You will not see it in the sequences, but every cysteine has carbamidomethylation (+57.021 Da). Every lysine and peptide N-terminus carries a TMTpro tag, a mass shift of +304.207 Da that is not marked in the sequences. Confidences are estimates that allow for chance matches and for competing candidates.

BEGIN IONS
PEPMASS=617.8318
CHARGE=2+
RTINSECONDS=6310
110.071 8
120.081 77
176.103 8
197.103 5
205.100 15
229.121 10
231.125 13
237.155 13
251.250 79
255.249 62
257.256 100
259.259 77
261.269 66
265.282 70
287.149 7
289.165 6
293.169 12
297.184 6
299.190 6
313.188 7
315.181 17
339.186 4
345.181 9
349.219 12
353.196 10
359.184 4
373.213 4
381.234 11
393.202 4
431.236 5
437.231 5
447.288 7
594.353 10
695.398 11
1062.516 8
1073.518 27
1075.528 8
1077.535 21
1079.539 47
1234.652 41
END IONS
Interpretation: AAFTMFSR - highly likely
PTMs: only the fixed ones; Theoretical neutral mass: 1233.6501 Da; Mass error: -0.8 ppm; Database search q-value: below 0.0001; Measured neutral mass: 1233.649 Da
Identified fragments:
447.288	b_2
594.353	b_3
695.398	b_4
1234.652	precursor
120.081	immonium F

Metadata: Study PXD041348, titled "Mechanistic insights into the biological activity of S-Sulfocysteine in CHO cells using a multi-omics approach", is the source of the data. Sample organism: Cricetulus griseus. Sample details: run type: fraction series; strain: CHO-K1 GS; material: cells; extract: tryptic peptides, high pH reversed-phase fraction; fraction: fraction 4. The proteins underwent trypsin digestion. What were the spectra measured on? timsTOF Pro.